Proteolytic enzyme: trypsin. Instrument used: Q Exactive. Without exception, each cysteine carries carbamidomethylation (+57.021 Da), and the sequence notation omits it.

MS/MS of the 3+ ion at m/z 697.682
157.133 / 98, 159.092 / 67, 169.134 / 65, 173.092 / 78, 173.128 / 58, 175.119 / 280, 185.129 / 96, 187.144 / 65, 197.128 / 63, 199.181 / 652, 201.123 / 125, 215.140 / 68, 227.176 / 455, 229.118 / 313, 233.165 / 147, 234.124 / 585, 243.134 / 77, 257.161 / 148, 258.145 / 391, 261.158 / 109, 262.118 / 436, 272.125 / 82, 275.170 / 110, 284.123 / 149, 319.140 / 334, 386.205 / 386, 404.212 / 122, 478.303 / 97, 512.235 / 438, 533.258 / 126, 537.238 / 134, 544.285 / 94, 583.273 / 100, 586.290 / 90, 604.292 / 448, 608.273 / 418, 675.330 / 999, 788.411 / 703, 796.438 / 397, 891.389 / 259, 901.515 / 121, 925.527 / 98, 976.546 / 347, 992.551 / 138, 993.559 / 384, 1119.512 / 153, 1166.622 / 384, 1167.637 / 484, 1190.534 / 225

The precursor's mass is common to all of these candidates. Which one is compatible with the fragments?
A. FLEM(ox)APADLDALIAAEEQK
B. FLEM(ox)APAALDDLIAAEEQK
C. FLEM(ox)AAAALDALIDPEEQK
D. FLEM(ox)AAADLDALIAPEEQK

A, FLEM(ox)APADLDALIAAEEQK.

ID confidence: 99%
Identified fragments: internal AL-CO (157.133), internal AL (185.129), internal LI-CO (199.181), internal DL-CO (201.123), internal LE-CO (215.140), internal LI (227.176), internal DL (229.118), a2 (233.165), internal LE (243.134), y2-H2O (257.161), y2-NH3 (258.145), b2 (261.158), internal AAE (272.125), y2 (275.170), internal PAD (284.123), y3-H2O (386.205), y3 (404.212), internal PADLD (512.235), y4 (533.258), b4 (537.238), y10^2 (544.285), internal PADLDA (583.273), y5-H2O (586.290), y5 (604.292), b5 (608.273), y6 (675.330), y7 (788.411), b8 (891.389), b10 (1119.512), b11 (1190.534)